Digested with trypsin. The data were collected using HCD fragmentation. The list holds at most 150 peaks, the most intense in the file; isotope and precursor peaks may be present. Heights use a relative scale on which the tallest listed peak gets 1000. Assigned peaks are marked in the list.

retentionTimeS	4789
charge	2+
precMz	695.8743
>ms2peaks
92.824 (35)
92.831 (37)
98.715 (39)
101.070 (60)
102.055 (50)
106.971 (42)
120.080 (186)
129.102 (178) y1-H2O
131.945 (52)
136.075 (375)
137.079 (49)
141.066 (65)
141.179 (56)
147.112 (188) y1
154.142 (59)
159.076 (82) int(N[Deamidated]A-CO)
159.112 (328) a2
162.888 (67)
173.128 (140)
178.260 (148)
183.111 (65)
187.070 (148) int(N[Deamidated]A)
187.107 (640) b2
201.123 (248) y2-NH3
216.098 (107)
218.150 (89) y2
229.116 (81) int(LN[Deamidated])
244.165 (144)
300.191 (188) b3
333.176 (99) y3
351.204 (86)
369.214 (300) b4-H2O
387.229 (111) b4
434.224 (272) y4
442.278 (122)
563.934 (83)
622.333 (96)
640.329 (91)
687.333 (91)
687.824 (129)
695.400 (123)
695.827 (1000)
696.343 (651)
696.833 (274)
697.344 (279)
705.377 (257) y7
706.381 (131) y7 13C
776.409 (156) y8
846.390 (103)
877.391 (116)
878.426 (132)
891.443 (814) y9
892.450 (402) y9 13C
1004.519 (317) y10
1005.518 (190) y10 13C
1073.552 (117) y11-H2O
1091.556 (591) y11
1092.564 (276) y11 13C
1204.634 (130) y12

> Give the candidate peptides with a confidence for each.
1) SVISLN[Deamidated]ATAVTDAK 99%

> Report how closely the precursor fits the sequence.
Computed m/z 695.8748, giving -0.8 ppm error.

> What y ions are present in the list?
y1, y2, y3, y4, y7, y8, y9, y10, y11 and y12.